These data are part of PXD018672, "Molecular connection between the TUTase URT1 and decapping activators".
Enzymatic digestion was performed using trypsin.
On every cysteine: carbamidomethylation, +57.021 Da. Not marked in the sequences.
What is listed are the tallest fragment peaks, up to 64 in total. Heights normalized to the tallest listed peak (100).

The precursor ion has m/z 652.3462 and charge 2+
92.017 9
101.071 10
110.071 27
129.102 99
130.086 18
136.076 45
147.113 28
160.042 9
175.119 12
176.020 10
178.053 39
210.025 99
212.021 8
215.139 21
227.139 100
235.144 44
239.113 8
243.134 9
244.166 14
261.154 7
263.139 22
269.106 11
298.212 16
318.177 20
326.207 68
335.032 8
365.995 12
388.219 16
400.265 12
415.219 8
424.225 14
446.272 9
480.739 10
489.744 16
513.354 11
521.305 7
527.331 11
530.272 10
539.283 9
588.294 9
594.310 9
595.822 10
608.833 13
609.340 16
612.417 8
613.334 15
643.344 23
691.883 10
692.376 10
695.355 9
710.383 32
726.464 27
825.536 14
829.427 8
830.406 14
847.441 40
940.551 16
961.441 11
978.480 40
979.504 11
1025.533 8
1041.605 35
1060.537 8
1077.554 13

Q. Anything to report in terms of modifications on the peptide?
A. Yes, report acetylation on the N-terminus.

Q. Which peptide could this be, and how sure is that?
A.
* (+42.01)-ALVMHTYKGNK (confidence 99%)

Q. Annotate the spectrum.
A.
y1 147.11
y2 261.15
y3 318.18
y4 446.27
y5 609.34
y6 710.38
y7 847.44
y7^2 424.23
y8 978.48
y8^2 489.74
y9 1077.55
y9^2 539.28
y10^2 595.82
b2 227.14
b3 326.21
b5 594.31
b6 695.36
y1-H2O 129.10
y1-NH3 130.09
y6-H2O 692.38
y7-H2O 829.43
y7-H2O^2 415.22
y8-H2O^2 480.74
y9-H2O^2 530.27
b9-H2O 1025.53
a3 298.21
precursor-H2O^2 643.34
internal HT 239.11
internal MH 269.11
immonium H 110.07
immonium Y 136.08

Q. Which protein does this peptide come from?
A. Probable elongation factor 1-gamma 2 (At1g57720, Q9FVT2), residues 2 to 12.